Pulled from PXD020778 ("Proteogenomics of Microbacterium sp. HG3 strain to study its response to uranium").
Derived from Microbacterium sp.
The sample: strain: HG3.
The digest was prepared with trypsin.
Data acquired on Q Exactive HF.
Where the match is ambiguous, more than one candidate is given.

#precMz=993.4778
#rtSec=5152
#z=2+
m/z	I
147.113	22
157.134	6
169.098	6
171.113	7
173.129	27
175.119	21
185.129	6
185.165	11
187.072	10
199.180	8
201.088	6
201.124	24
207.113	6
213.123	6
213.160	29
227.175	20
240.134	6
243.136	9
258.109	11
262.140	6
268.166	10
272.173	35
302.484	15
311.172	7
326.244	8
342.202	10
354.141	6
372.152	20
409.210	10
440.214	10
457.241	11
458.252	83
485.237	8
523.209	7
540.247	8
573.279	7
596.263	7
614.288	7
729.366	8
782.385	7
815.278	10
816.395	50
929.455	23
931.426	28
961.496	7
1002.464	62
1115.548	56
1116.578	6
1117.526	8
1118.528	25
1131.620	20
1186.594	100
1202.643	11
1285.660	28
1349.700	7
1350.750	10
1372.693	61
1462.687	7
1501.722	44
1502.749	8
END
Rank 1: GGGEALESVALADSGVDWPR
Probability: 0.99
Share of listed intensity explained: 63%; Backbone bonds with an ion: 14 of 19; Precursor neutral mass: 1984.941 Da; Residues the ladder does not order: G1-A5, G15-V16
Fragment ions: [(1186.594, "y11"), (458.252, "y3"), (1002.464, "y9"), (1372.693, "y13"), (1115.548, "y10"), (816.395, "y7"), (1501.722, "y14"), (272.173, "y2"), (1285.660, "y12"), (931.426, "y8"), (175.119, "y1"), (372.152, "b5"), (457.241, "a6"), (258.109, "int(GEA)"), (187.072, "int(GE)"), (243.136, "int(LE)"), (729.366, "y6"), (485.237, "b6"), (171.113, "int(VA)"), (596.263, "b7-18"), (573.279, "y4"), (614.288, "b7"), (185.129, "int(AL)"), (157.134, "int(AL-28)"), (201.088, "int(EA)"), (354.141, "b5-18")]